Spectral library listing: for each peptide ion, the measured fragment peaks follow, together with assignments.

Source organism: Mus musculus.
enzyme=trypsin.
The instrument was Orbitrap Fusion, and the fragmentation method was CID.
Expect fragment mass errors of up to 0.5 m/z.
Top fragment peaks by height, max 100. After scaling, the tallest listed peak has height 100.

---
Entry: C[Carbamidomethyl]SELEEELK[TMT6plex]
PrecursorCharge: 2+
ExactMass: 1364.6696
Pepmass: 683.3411
mz: [230.2,243.3,248.0,270.1,272.4,342.5,354.2,359.2,365.5,372.3,376.4,377.3,382.4,399.6,400.3,413.1,441.3,462.3,471.2,472.3,489.5,490.4,494.3,495.4,511.7,512.4,532.4,556.1,582.4,583.6,584.4,585.1,592.9,598.0,601.3,602.5,612.7,618.5,619.3,620.7,623.6,630.0,641.4,651.4,655.5,656.7,665.4,666.4,674.5,729.6,730.3,746.5,747.5,748.5,753.4,770.4,805.9,858.6,859.4,860.3,865.5,876.0,876.6,877.5,883.5,884.6,971.8,972.6,973.3,986.7,989.7,990.5,991.6,1024.4,1118.8,1190.0]
rel_int: [2,2,2,2,1,1,1,4,2,5,51,5,1,3,6,1,1,1,17,3,24,4,2,1,1,5,2,2,1,7,100,2,1,1,6,2,1,17,7,1,2,3,3,3,3,3,4,1,10,2,2,1,22,4,1,7,2,3,7,1,1,1,24,8,14,2,1,6,1,2,10,11,2,2,3,1]
annotation: [null,null,null,null,null,null,null,"b3-H2O",null,null,"y1",null,null,null,null,null,null,null,null,null,"y2",null,null,null,null,null,null,null,null,null,null,null,null,null,"b5-H2O","b5-H2O isotope",null,"y3","b5",null,null,null,null,null,null,null,null,null,"p-H2O++","y4-H2O",null,null,"y4","y4 isotope",null,null,null,"y5-H2O","b7-H2O","b7-H2O isotope",null,null,"y5",null,null,null,null,null,null,null,"y6","b8","b8 isotope",null,"y7",null]
How sure: 0.99